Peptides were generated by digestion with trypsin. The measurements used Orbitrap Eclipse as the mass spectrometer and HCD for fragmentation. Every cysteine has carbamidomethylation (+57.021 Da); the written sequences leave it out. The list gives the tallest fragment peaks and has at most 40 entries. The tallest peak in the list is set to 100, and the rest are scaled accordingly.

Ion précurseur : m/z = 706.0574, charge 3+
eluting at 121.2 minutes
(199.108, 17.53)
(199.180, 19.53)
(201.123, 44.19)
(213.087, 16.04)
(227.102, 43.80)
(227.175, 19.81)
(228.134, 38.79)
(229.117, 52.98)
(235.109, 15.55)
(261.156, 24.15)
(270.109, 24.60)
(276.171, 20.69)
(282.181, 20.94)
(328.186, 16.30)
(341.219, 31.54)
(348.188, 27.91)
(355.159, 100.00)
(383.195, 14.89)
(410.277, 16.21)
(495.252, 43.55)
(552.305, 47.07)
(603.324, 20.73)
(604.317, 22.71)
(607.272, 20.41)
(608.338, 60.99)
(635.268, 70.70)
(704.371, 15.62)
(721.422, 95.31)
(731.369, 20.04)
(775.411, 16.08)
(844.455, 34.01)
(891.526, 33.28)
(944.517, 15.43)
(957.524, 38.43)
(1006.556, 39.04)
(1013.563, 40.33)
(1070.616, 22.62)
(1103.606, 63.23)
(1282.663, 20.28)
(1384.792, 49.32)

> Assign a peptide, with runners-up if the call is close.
{"LDVEFKPLAPDGILLFSGGK": "99%"}

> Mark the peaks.
261.156 y3, 348.188 y4, 495.252 y5, 608.338 y6, 721.422 y7, 891.526 y9, 1006.556 y10, 1103.606 y11, 552.305 y11^2+, 1384.792 y14, 944.517 y18^2+, 229.117 b2, 328.186 b3, 1013.563 b9, 1282.663 b12, 604.317 b11-H2O^2+, 201.123 a2, 199.180 int. IL-CO, 213.087 int. PD, 227.175 int. IL, 235.109 int. FS, 270.109 int. PDG, 276.171 int. FK, 282.181 int. PLA, 410.277 int. KPLA

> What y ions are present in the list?
y3, y4, y5, y6, y7, y9, y10, y11, y14 and y18.

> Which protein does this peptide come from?
Basement membrane-specific heparan sulfate proteoglycan core protein (Hspg2, A0A8C2N3A8), residues 3951 to 3970 (shared; other genes: 1).